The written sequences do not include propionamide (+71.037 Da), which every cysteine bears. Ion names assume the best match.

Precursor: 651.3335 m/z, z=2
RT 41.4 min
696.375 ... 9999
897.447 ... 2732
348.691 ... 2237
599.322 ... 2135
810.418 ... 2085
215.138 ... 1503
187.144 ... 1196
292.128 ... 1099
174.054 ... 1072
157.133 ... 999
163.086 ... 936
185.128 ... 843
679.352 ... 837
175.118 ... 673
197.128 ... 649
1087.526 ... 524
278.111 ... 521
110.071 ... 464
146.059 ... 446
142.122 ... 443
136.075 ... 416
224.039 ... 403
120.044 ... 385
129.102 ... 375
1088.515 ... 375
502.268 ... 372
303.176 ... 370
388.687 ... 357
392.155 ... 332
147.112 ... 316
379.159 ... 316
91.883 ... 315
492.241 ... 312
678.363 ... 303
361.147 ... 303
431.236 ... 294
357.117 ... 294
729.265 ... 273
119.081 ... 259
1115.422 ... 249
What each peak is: 175.118: y1, 187.144: a2, 197.128: b2-H2O, 215.138: b2, 278.111: W(kyn)S internal, 292.128: TW(kyn) internal, 303.176: y3, 348.691: y7²⁺, 361.147: TW(kyn)S-H2O internal, 379.159: TW(kyn)S internal, 392.155: W(kyn)SN internal, 431.236: y4, 492.241: b4, 502.268: y5, 599.322: y6, 679.352: y7-NH3, 696.375: y7, 810.418: y8, 897.447: y9, 1087.526: y10
Best candidate: ITW(kyn)SNPPAQGAR, strong, 90%
Calculated mass: 1300.6524 Da; Precursor error: +0.0 ppm; Matched intensity: 75%; Cleavages seen: 9 of 11; Protein match: Aspartate aminotransferase, cytoplasmic (GOT1, P17174); Residues: 294-305; Protein's organism: Homo sapiens; Precursor neutral mass: 1300.652 Da; Stretches of unproven order: I1-T2, G10-A11

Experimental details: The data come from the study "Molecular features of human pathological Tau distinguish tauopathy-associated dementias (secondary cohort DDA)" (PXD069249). The sample under study is from Homo sapiens. The sample: material: brain tissue, Brodmann area 39; extract: sarkosyl-insoluble fraction; clinical group: corticobasal degeneration. Digestion enzyme: trypsin. The spectra come from Q Exactive HF, and fragmentation was by HCD.